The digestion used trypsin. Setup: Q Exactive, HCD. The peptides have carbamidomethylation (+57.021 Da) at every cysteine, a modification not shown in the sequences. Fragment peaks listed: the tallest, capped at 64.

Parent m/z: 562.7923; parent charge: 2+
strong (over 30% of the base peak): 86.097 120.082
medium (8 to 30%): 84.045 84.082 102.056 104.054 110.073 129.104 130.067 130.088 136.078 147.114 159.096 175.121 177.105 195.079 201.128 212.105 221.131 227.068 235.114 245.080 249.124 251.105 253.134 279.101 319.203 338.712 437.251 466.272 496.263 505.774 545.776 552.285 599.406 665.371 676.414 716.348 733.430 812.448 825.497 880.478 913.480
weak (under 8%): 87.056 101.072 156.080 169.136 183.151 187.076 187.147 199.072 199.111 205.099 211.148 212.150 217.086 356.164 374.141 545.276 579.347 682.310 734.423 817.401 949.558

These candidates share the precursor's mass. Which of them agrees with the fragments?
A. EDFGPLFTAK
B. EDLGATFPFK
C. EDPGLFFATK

The answer is A, EDFGPLFTAK. b and y ions that find a matching peak: 8 for A, 3 for B and 5 for C.

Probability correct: 0.99
Fragment matches: {"y1 +K": 147.11, "y3 +TA": 319.20, "y4 +F": 466.27, "y5 +L": 579.35, "y6 +P": 676.41, "y6 2+": 338.71, "y7 +G": 733.43, "y8 +F": 880.48, "b2 +ED": 245.08, "y1-H2O": 129.10, "y1-NH3": 130.09, "y2-NH3": 201.13, "b2-H2O": 227.07, "b3-H2O": 374.14, "a1": 102.06, "a2": 217.09, "imm. E-H2O": 84.05, "imm. K-NH3": 84.08, "imm. L/I": 86.10, "imm. F": 120.08}